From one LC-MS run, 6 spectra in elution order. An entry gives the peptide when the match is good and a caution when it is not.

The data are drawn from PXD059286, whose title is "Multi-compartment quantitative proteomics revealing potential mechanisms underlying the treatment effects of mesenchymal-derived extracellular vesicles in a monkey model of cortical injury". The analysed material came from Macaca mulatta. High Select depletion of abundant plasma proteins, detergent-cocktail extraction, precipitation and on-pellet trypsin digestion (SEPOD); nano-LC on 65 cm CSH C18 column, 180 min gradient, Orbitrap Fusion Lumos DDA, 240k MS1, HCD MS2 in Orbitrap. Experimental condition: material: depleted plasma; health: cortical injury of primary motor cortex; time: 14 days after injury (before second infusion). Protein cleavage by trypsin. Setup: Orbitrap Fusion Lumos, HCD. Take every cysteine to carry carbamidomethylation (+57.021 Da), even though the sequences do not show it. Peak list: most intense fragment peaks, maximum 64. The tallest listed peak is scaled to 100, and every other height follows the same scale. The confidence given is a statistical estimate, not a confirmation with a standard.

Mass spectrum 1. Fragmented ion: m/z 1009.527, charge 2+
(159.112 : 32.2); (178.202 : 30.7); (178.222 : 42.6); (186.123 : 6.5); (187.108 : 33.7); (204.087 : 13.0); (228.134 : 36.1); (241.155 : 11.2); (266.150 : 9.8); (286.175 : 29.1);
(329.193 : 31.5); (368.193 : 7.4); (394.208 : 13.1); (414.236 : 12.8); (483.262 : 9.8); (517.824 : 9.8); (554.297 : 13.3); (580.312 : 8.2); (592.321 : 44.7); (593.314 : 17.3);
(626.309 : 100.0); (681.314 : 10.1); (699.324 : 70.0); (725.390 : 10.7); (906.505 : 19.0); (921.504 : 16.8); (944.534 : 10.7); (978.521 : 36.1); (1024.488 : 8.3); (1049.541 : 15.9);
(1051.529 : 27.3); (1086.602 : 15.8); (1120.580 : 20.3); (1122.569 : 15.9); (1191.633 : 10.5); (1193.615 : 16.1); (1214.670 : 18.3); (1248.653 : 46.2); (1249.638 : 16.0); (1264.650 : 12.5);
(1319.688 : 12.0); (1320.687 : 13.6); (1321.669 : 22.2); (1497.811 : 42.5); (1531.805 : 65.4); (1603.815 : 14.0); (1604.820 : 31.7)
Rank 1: SVVQPSVGAAAGPVVP[+15.9949]PCPGR, 30%; else SVVQPSVGAAAGPVVPP[+15.9949]CPGR, 30%; else SVVQPSVGAAAGPVVPPCP[+15.9949]GR, 15%
Measured neutral mass: 2017.039 Da
Explained peaks (top candidate): {"159.112": "a2", "187.108": "b2", "228.134": "int(VGA)", "286.175": "b3", "329.193": "y3", "414.236": "b4", "580.312": "b6-H2O", "699.324": "y6", "1051.529": "y10", "1122.569": "y11", "1193.615": "y12", "1264.650": "y13", "1321.669": "y14", "1604.820": "y17"}

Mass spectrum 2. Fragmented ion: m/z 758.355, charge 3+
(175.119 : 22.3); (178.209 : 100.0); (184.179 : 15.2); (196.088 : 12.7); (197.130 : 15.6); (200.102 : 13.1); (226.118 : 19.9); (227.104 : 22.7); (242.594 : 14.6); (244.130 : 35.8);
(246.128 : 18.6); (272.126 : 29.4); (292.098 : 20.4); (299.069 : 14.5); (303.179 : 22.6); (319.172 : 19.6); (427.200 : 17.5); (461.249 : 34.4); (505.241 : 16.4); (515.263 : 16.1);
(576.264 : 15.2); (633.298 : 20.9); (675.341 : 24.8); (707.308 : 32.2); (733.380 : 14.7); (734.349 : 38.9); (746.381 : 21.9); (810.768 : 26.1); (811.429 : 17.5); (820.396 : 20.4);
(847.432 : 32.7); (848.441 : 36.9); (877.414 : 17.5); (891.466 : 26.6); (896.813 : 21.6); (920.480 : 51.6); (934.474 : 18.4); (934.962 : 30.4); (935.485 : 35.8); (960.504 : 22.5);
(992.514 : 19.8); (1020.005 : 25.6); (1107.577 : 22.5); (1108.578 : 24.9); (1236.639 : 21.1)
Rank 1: SM[+15.9949]GITTLFDKN[+0.9840]GNMAGISDQR, 65%; else SM[+15.9949]GITTLFDKNGN[+0.9840]MAGISDQR, 15%
Measured neutral mass: 2272.043 Da
Explained peaks (top candidate): {"175.119": "y1", "292.098": "b3", "303.179": "y2", "505.241": "y4", "633.298": "b12-NH3²⁺", "675.341": "y6", "746.381": "y7", "877.414": "y8", "934.962": "y17²⁺", "1020.005": "y19²⁺"}

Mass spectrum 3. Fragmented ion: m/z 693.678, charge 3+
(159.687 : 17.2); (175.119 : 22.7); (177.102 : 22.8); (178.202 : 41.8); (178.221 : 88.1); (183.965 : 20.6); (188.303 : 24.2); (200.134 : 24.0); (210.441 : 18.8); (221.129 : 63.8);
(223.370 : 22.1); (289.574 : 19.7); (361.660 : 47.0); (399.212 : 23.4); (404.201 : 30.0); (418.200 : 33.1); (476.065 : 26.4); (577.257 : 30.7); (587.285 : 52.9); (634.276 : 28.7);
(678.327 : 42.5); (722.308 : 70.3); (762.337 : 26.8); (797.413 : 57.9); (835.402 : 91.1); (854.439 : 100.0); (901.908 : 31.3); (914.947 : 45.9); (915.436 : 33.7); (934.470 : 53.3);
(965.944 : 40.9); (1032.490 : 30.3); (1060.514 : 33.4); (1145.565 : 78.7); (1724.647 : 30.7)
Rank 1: PDVSHGEIVSGFGPIYNYK, 90%
Measured neutral mass: 2078.012 Da
Explained peaks: {"361.660": "b7²⁺", "399.212": "y6²⁺", "418.200": "b8²⁺", "587.285": "y4", "722.308": "b7", "797.413": "y6", "835.402": "b8", "854.439": "y7", "934.470": "b9", "1060.514": "b11-H2O", "1145.565": "y10"}

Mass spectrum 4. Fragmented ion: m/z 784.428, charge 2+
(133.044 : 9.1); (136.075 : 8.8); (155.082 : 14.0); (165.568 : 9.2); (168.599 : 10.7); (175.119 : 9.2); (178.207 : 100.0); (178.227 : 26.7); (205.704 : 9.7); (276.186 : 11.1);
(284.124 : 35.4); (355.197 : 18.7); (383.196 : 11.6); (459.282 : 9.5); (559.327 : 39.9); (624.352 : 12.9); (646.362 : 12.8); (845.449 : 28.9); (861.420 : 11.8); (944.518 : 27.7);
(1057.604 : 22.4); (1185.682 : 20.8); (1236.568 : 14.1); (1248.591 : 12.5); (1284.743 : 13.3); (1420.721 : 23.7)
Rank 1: GPEVQLVAQSPW[+15.9949]LK, 65%; else GPEVQLVAQSP[+15.9949]WLK, 10%
Measured neutral mass: 1566.841 Da
Explained peaks (top candidate): {"155.082": "b2", "284.124": "b3", "355.197": "a4", "383.196": "b4", "559.327": "y4", "646.362": "y5", "845.449": "y7", "944.518": "y8", "1057.604": "y9", "1185.682": "y10", "1284.743": "y11"}

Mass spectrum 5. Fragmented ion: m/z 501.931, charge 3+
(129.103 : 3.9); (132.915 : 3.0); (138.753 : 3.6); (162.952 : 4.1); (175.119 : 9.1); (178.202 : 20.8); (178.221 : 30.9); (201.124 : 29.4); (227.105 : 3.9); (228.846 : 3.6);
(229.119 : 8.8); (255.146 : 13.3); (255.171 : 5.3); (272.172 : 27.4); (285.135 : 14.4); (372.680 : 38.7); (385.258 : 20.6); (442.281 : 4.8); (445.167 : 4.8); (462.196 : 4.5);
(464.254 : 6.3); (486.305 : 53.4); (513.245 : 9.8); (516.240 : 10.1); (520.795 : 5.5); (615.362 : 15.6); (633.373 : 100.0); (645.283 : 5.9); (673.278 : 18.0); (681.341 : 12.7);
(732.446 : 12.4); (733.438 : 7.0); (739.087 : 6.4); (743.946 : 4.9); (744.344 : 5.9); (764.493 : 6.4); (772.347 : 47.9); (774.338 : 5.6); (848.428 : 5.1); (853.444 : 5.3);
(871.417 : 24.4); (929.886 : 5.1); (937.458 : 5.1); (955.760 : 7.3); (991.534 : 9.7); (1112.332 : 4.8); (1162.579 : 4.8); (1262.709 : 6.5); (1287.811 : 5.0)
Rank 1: no reliable match
Measured neutral mass: 1502.771 Da

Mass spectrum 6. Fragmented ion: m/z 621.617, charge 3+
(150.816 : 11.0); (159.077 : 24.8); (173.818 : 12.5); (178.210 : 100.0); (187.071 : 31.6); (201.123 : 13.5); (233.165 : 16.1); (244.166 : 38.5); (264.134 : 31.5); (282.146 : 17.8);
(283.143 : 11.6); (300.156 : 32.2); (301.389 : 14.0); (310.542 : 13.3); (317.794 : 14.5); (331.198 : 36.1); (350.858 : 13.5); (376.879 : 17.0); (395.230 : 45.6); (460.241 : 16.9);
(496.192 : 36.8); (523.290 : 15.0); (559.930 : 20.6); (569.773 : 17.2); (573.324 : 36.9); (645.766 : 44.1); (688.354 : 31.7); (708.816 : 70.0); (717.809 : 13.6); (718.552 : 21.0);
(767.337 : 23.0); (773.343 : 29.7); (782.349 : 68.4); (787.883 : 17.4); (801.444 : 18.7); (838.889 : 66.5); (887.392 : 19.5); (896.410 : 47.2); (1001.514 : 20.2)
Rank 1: ADLFYDVEALDLESPK and a calcium ion in place of two protons (+37.947 Da), position not fixed by the fragments, 90%
Measured neutral mass: 1861.829 Da
Explained peaks: {"159.077": "a2", "187.071": "b2", "244.166": "y2", "282.146": "b3-H2O", "300.156": "b3", "331.198": "y3", "460.241": "y4", "573.324": "y5", "688.354": "y6", "708.816": "y12²⁺", "773.343": "y13-H2O²⁺", "782.349": "y13²⁺", "801.444": "y7", "838.889": "y14²⁺", "887.392": "y15-H2O²⁺", "896.410": "y15²⁺", "1001.514": "y9"}